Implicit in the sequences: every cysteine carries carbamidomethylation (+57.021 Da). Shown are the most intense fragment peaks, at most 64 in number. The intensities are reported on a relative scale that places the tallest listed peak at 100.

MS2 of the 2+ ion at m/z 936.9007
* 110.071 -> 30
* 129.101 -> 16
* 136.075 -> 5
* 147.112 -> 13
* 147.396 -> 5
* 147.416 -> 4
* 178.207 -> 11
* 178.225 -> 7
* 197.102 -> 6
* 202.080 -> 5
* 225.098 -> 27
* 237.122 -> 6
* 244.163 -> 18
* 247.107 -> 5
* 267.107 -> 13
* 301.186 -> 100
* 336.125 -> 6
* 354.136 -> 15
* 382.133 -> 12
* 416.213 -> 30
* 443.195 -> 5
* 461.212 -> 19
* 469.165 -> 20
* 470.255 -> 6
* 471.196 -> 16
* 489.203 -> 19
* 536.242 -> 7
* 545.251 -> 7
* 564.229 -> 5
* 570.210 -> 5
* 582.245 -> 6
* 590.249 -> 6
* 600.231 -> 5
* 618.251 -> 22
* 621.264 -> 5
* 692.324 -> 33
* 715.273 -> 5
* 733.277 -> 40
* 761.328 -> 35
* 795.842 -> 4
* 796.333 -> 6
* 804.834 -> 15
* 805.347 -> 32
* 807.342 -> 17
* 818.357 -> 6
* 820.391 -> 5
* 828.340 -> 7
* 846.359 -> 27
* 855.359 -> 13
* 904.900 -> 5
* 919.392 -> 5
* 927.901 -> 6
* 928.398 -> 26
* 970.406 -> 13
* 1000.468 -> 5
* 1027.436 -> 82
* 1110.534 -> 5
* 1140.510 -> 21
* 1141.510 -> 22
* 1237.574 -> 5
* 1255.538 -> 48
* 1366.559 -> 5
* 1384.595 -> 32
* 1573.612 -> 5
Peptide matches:
* YTSHEDIGYDFEDGPK (near certain)
PTMs: none | Formula: C83H113N19O31 | Mass error: +1.0 ppm | Explained intensity: 88% | Bond coverage: 15 of 15
Peak assignments: 110.071 = imm. H | 129.101 = y_1-H2O | 136.075 = imm. Y | 147.112 = y_1 | 197.102 = int. SH-CO | 225.098 = int. SH | 237.122 = a_2 | 244.163 = y_2 | 247.107 = b_2-H2O | 267.107 = int. HE | 301.186 = y_3 | 336.125 = int. SHE-H2O | 354.136 = int. SHE | 382.133 = int. HED | 416.213 = y_4 | 443.195 = b_8-H2O 2+ | 461.212 = a_4 | 469.165 = int. SHED | 471.196 = b_4-H2O | 489.203 = b_4 | 545.251 = y_5 | 582.245 = b_10-H2O 2+ | 590.249 = a_5 | 600.231 = b_5-H2O | 618.251 = b_5 | 692.324 = y_6 | 715.273 = b_6-H2O | 733.277 = b_6 | 761.328 = y_13 2+ | 795.842 = y_14-H2O 2+ | 796.333 = y_14-NH3 2+ | 804.834 = y_14 2+ | 807.342 = y_7 | 818.357 = a_7 | 828.340 = b_7-H2O | 846.359 = b_7 | 855.359 = y_15 2+ | 927.901 = parent-H2O 2+ | 928.398 = parent-NH3 2+ | 970.406 = y_8 | 1027.436 = y_9 | 1140.510 = y_10 | 1141.510 = y_10 13C | 1255.538 = y_11 | 1366.559 = y_12-H2O | 1384.595 = y_12

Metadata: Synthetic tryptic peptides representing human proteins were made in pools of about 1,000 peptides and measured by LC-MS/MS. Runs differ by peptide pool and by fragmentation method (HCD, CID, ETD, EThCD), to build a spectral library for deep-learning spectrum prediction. Sample details: run type: standard; material: synthetic tryptic peptide pool. Instrument used: Orbitrap Fusion ETD. Fragmentation used: HCD. Sample: chemically synthesised peptides.